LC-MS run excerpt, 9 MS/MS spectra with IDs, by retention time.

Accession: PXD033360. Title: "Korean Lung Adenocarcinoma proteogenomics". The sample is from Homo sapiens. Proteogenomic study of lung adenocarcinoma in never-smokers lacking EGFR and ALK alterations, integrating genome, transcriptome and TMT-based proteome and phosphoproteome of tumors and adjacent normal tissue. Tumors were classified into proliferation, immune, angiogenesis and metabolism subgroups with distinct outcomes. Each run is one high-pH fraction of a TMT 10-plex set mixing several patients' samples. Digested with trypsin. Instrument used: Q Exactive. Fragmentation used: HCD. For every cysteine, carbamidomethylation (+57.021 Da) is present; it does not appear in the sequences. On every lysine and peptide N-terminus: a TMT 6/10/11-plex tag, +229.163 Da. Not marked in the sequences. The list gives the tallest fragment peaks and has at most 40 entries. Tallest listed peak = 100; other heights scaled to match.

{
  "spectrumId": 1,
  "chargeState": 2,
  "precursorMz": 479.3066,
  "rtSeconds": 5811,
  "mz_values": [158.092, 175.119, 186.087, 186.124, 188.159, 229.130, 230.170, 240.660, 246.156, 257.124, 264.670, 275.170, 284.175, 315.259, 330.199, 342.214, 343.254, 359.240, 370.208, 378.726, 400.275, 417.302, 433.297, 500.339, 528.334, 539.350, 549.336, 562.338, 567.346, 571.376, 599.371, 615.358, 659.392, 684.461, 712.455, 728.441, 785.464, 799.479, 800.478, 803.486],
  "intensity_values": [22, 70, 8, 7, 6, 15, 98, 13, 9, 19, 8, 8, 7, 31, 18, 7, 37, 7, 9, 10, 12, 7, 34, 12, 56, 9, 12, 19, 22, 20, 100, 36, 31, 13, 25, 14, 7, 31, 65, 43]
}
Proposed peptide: IGQAIAR 0.85; or LGQAIAR 0.10
Share of listed intensity explained: 62%
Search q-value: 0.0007
Source protein: Glyoxylate reductase/hydroxypyruvate reductase (GRHPR, Q9UBQ7)
Species: Homo sapiens
Peaks accounted for (best match):
- 175.119: y1
- 246.156: y2
- 359.240: y3
- 615.358: y6
- 343.254: b1
- 400.275: b2
- 528.334: b3
- 599.371: b4
- 712.455: b5
- 158.092: y1-NH3
- 229.130: y2-NH3
- 342.214: y3-NH3
- 315.259: a1
- 500.339: a3
- 571.376: a4
- 684.461: a5
- 186.087: internal-GQ
- 257.124: internal-GQA
- 370.208: internal-GQAI
- 230.170: intact tag

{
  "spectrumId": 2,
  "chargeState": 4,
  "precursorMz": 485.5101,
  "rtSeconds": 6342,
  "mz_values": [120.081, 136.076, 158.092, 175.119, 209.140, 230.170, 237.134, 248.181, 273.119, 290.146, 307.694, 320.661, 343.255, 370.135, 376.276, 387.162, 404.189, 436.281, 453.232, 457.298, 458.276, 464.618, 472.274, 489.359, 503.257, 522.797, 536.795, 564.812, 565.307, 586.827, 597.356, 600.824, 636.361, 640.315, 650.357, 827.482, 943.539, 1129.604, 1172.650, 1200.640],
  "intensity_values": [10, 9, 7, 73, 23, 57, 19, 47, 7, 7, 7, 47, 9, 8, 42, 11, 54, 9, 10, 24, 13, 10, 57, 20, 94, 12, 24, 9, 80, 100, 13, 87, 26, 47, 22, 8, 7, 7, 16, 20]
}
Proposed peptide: IDRLTDEGAVHVNDR 0.99
Share of listed intensity explained: 70%
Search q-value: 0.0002
Source protein: Protein transport protein Sec24B (SEC24B, O95487)
Species: Homo sapiens
Peaks accounted for:
- 175.119: y1
- 290.146: y2
- 404.189: y3
- 503.257: y4
- 640.315: y5
- 320.661: y5++
- 343.255: b1
- 458.276: b2
- 307.694: b3++
- 943.539: b6
- 472.274: b6++
- 536.795: b7++
- 1129.604: b8
- 565.307: b8++
- 1200.640: b9
- 600.824: b9++
- 650.357: b10++
- 158.092: y1-NH3
- 273.119: y2-NH3
- 387.162: y3-NH3
- 597.356: b3-NH3
- 1172.650: a9
- 209.140: internal-VH-CO
- 237.134: internal-VH
- 230.170: intact tag

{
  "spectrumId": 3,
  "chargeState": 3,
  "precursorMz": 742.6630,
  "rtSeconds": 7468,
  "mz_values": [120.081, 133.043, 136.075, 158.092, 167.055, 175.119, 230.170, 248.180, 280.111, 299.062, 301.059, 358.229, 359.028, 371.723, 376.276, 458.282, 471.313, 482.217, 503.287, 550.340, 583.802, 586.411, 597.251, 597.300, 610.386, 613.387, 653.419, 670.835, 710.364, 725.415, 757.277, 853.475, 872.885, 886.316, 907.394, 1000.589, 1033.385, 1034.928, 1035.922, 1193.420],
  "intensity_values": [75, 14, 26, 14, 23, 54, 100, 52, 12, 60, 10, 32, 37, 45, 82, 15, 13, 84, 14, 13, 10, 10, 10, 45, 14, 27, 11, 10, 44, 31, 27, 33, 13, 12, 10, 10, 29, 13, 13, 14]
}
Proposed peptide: QLRDQYCFECDCFR 0.99
Share of listed intensity explained: 60%
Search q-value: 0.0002
Source protein: Histone-lysine N-methyltransferase SMYD3 (SMYD3, Q9H7B4)
Species: Homo sapiens
Peaks accounted for:
- 175.119: y1
- 482.217: y3
- 597.251: y4
- 757.277: y5
- 886.316: y6
- 1033.385: y7
- 1193.420: y8
- 358.229: b1
- 471.313: b2
- 371.723: b4++
- 597.300: b7++
- 670.835: b8++
- 872.885: b11++
- 158.092: y1-NH3
- 610.386: b3-NH3
- 725.415: b4-NH3
- 853.475: b5-NH3
- 120.081: Imm-F
- 133.043: Imm-C(cam)
- 136.075: Imm-Y
- 230.170: intact tag

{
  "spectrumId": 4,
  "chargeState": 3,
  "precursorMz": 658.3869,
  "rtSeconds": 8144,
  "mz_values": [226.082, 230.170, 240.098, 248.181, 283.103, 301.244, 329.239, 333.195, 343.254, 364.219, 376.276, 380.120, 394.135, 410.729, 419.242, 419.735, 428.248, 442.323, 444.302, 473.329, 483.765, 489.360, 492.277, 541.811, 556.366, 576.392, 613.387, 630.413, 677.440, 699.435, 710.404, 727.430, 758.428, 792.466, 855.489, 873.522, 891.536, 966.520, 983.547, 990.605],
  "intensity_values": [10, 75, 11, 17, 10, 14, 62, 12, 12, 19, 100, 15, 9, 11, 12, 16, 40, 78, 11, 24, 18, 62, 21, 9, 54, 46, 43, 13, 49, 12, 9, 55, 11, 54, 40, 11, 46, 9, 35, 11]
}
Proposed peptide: VLNGNQQVVDTSLK 0.99
Share of listed intensity explained: 74%
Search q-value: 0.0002
Source protein: FMR1-interacting protein NUFIP2 (NUFIP2, Q7Z417)
Species: Homo sapiens
Peaks accounted for:
- 376.276: y1
- 489.360: y2
- 576.392: y3
- 677.440: y4
- 792.466: y5
- 891.536: y6
- 990.605: y7
- 329.239: b1
- 442.323: b2
- 556.366: b3
- 613.387: b4
- 727.430: b5
- 855.489: b6
- 983.547: b7
- 873.522: y6-H2O
- 710.404: b5-NH3
- 966.520: b7-NH3
- 301.244: a1
- 699.435: a5
- 230.170: intact tag

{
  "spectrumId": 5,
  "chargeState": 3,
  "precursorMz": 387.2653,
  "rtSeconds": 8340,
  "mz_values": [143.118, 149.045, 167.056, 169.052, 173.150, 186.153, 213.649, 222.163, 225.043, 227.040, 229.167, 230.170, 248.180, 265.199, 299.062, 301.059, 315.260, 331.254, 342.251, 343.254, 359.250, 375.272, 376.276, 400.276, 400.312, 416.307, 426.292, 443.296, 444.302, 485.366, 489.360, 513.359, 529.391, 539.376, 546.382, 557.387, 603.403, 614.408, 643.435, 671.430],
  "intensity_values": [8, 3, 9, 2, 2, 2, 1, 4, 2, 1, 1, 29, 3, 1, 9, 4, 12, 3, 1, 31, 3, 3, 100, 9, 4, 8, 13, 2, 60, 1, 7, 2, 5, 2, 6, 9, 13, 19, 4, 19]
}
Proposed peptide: LTIGGIK 0.99
Share of listed intensity explained: 81%
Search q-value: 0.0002
Source protein: Napsin-A (NAPSA, O96009)
Species: Homo sapiens
Peaks accounted for:
- 376.276: y1
- 489.360: y2
- 546.382: y3
- 603.403: y4
- 343.254: b1
- 444.302: b2
- 557.387: b3
- 614.408: b4
- 671.430: b5
- 359.250: y1-NH3
- 426.292: b2-H2O
- 539.376: b3-H2O
- 315.260: a1
- 416.307: a2
- 529.391: a3
- 643.435: a5
- 230.170: intact tag

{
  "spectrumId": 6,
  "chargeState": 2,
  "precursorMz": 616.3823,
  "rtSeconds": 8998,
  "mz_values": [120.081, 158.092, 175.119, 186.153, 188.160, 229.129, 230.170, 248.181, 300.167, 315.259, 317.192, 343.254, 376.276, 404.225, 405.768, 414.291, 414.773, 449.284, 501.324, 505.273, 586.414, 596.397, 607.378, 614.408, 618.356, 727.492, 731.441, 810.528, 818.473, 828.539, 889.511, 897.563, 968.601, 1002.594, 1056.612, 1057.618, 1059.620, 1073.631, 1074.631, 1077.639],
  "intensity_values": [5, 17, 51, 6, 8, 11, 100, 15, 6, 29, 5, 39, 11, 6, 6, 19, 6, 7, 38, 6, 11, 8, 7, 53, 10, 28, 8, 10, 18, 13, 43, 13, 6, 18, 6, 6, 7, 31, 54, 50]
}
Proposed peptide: LASILTSAAR 0.99
Share of listed intensity explained: 70%
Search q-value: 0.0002
Source protein: Bifunctional coenzyme A synthase (COASY, Q13057)
Species: Homo sapiens
Peaks accounted for:
- 175.119: y1
- 317.192: y3
- 404.225: y4
- 505.273: y5
- 618.356: y6
- 731.441: y7
- 818.473: y8
- 889.511: y9
- 343.254: b1
- 414.291: b2
- 501.324: b3
- 614.408: b4
- 727.492: b5
- 828.539: b6
- 158.092: y1-NH3
- 229.129: y2-NH3
- 300.167: y3-NH3
- 596.397: b4-H2O
- 810.528: b6-H2O
- 897.563: b7-H2O
- 968.601: b8-H2O
- 315.259: a1
- 586.414: a4
- 607.378: precursor-H2O++
- 230.170: intact tag

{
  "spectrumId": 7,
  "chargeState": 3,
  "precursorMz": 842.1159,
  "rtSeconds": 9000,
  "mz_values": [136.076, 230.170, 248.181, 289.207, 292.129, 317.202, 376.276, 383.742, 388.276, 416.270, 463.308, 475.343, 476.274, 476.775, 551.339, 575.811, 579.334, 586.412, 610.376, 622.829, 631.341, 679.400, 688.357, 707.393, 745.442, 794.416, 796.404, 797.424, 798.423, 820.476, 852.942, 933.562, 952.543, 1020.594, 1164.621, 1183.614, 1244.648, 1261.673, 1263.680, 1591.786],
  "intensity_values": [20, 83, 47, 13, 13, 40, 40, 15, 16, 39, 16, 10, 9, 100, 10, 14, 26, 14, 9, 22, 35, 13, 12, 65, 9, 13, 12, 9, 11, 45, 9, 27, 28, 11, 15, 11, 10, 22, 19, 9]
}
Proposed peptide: SVYQLLSENPPDGERFSK 0.99
Share of listed intensity explained: 84%
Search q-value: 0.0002
Source protein: THO complex subunit 1 (THOC1, Q96FV9)
Species: Homo sapiens
Peaks accounted for:
- 376.276: y1
- 463.308: y2
- 610.376: y3
- 383.742: y4++
- 952.543: y6
- 476.775: y6++
- 1164.621: y8
- 1261.673: y9
- 631.341: y9++
- 688.357: y10++
- 1591.786: y12
- 796.404: y12++
- 852.942: y13++
- 317.202: b1
- 416.270: b2
- 579.334: b3
- 707.393: b4
- 820.476: b5
- 933.562: b6
- 1020.594: b7
- 1263.680: b9
- 1244.648: y9-NH3
- 622.829: y9-NH3++
- 289.207: a1
- 388.276: a2
- 551.339: a3
- 679.400: a4
- 292.129: internal-YQ
- 136.076: Imm-Y
- 230.170: intact tag

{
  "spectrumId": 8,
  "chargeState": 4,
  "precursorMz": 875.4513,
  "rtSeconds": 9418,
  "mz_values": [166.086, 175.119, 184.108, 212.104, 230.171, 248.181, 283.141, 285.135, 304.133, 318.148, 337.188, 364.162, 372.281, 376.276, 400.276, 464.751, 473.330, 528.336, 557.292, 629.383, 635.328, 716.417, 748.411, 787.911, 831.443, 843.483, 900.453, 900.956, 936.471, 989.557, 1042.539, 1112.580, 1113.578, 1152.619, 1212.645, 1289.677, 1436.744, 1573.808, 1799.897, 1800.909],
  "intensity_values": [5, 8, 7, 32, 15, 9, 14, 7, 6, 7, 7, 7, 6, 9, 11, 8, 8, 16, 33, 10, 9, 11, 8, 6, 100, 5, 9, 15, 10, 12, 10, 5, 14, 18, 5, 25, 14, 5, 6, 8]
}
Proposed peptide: GIQTSDPNAVVM[Oxidation]GLAPEHFHYQILNQAFR 0.99
Share of listed intensity explained: 80%
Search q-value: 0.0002
Source protein: Haloacid dehalogenase-like hydrolase domain-containing protein 2 (HDHD2, Q9H0R4)
Species: Homo sapiens
Peaks accounted for:
- 175.119: y1
- 635.328: y5
- 748.411: y6
- 989.557: y8
- 1152.619: y9
- 1289.677: y10
- 1436.744: y11
- 1573.808: y12
- 1799.897: y14
- 900.453: y14++
- 400.276: b2
- 528.336: b3
- 629.383: b4
- 716.417: b5
- 831.443: b6
- 1042.539: b8
- 1113.578: b9
- 1212.645: b10
- 372.281: a2
- 184.108: internal-PN-CO
- 212.104: internal-PN
- 283.141: internal-PNA
- 285.135: internal-HF
- 304.133: internal-VM[Oxidation]G
- 318.148: internal-M[Oxidation]GL
- 364.162: internal-PEH
- 230.171: intact tag
- 900.956: y14++ isotope
- 1800.909: y14 isotope

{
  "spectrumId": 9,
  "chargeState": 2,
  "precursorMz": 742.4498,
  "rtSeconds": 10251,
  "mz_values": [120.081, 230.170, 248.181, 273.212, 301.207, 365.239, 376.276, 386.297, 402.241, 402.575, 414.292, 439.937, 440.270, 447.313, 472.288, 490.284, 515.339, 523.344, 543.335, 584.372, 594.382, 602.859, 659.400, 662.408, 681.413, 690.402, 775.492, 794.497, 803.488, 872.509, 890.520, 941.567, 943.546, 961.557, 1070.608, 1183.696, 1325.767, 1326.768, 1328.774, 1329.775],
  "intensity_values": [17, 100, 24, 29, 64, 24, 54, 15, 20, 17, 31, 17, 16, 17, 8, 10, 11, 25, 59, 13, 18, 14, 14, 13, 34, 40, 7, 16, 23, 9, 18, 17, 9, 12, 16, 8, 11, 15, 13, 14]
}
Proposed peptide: AIEFLSAFK 0.99
Share of listed intensity explained: 73%
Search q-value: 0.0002
Source protein: tRNA (guanine(37)-N(1))-methyltransferase (TRMT5, Q32P41)
Species: Homo sapiens
Peaks accounted for:
- 376.276: y1
- 523.344: y2
- 594.382: y3
- 681.413: y4
- 794.497: y5
- 941.567: y6
- 1070.608: y7
- 1183.696: y8
- 301.207: b1
- 414.292: b2
- 543.335: b3
- 690.402: b4
- 803.488: b5
- 890.520: b6
- 961.557: b7
- 872.509: b6-H2O
- 943.546: b7-H2O
- 273.212: a1
- 386.297: a2
- 515.339: a3
- 662.408: a4
- 775.492: a5
- 120.081: Imm-F
- 230.170: intact tag